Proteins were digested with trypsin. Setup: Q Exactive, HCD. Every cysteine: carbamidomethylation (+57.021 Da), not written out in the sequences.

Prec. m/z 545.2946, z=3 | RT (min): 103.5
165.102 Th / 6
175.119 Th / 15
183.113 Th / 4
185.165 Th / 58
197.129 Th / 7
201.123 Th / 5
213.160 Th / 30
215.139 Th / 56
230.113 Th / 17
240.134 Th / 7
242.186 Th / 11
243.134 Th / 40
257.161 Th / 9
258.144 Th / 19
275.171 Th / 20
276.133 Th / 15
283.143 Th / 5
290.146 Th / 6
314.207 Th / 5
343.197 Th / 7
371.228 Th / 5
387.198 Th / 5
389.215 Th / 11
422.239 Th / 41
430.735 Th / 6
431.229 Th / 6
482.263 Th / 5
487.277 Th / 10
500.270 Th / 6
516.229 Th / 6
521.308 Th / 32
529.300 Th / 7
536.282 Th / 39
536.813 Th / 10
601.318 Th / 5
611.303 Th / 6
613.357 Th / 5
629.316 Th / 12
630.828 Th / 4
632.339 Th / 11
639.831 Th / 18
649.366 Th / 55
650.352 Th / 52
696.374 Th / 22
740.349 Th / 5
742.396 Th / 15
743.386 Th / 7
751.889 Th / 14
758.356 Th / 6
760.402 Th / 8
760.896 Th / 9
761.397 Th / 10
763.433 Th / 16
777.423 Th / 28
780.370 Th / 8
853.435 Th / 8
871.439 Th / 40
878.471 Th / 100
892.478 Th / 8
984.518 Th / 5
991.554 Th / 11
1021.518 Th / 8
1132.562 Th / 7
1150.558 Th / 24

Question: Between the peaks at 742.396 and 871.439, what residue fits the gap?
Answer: The difference is 129.043, which corresponds to glutamate (E), residue mass 129.043.

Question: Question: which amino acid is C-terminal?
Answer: The residue is lysine (K).

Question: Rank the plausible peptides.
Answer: LELKEEEIEVFQK
Estimated confidence: 0.99

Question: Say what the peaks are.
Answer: 215.14 a2; 242.19 LK internal; 243.13 b2; 257.16 y2-H2O; 258.14 y2-NH3; 275.17 y2; 276.13 FQ internal; 371.23 ELK internal; 422.24 y3; 500.27 ELKE internal; 516.23 KEEE internal; 521.31 y4; 613.36 b5; 630.83 y10-H2O^2; 632.34 y5-H2O; 639.83 y10^2; 650.35 y5; 696.37 y11^2; 742.40 b6; 751.89 y12-H2O^2; 760.90 y12^2; 761.40 y12^2 isotope; 763.43 y6; 853.44 b7-H2O; 871.44 b7; 892.48 y7; 984.52 b8; 1021.52 y8; 1150.56 y9
Probably mixed in: VLTQLFVDR (2+, m/z 545.82): 175.12 y1; 213.16 b2; 290.15 y2; 314.21 b3; 389.22 y3; 536.28 y4; 649.37 y5; 777.42 y6; 878.47 y7; 991.55 y8